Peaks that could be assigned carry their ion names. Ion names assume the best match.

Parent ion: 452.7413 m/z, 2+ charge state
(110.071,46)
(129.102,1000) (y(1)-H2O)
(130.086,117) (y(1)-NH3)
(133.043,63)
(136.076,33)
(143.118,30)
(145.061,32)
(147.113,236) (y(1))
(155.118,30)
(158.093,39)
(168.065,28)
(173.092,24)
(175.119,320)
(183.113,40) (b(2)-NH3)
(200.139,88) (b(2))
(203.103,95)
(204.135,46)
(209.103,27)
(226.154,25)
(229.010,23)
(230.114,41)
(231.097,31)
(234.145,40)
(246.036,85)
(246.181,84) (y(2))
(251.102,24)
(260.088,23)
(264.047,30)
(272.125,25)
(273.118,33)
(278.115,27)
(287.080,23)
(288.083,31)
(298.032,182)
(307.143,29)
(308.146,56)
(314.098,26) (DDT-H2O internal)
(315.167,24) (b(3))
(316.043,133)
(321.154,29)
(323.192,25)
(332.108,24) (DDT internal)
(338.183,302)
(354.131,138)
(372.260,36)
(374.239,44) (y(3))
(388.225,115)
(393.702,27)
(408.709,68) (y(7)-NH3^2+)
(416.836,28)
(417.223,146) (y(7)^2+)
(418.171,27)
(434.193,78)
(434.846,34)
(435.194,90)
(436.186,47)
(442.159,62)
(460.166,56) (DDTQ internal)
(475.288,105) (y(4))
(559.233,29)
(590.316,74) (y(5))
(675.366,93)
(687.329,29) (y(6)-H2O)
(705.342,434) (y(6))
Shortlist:
1. AKDDTQVK (prob. 99%)
Precursor error: +2.1 ppm
Neutral mass: 903.468 Da
Residues whose order the peaks leave open: none

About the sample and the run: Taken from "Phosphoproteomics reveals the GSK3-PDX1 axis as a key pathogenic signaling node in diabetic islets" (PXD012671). Organisms in this study: Homo sapiens and Mus musculus. Proteins were cut into peptides with trypsin. For these measurements the instrument was Q Exactive and fragmentation was done by HCD.